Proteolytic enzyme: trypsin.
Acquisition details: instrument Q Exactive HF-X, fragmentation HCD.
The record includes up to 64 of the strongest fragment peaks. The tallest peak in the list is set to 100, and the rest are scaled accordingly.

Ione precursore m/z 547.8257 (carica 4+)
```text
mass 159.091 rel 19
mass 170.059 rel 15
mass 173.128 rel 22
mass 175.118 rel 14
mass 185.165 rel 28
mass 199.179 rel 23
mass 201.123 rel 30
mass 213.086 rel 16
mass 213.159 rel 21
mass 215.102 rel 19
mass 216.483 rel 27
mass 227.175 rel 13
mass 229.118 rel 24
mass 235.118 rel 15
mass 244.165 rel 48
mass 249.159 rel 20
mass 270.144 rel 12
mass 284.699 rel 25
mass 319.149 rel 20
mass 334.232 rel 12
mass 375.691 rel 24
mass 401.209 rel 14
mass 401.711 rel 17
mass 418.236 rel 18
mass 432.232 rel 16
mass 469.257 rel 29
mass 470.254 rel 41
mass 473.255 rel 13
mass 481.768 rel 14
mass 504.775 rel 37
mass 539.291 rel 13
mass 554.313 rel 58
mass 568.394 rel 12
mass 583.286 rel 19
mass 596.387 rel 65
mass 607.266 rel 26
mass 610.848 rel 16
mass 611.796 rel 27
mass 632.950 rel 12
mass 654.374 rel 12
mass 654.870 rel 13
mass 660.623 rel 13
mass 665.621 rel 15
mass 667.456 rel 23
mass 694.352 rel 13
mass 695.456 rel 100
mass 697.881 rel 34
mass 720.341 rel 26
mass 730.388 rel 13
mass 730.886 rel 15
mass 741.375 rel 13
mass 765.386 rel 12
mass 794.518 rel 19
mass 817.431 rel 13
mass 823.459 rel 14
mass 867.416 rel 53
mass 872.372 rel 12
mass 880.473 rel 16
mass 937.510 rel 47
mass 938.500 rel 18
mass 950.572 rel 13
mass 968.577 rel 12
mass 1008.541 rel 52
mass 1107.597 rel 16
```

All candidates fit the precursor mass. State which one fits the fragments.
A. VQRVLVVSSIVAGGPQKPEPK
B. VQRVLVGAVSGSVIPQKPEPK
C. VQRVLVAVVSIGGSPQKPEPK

The answer is A, VQRVLVVSSIVAGGPQKPEPK. Matched b and y ions: 17 for A, 5 for B and 5 for C.

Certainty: 0.99
What each peak is: b6 695.456, b5 596.387, y11^2 554.313, y10 1008.541, y2 244.165, y9 937.510, y4 470.254, y10^2 504.775, y14^2 697.881, SI internal 201.123, y9^2 469.257, VL-28 internal 185.165, a6 667.456, SI-28 internal 173.128, VL internal 213.159, b7 794.518, y12^2 610.848, y8 880.473, y11 1107.597, y8-17^2 432.232, y7 823.459, b9-18 950.572, y13^2 M+1 654.870, y13^2 654.374, b9 968.577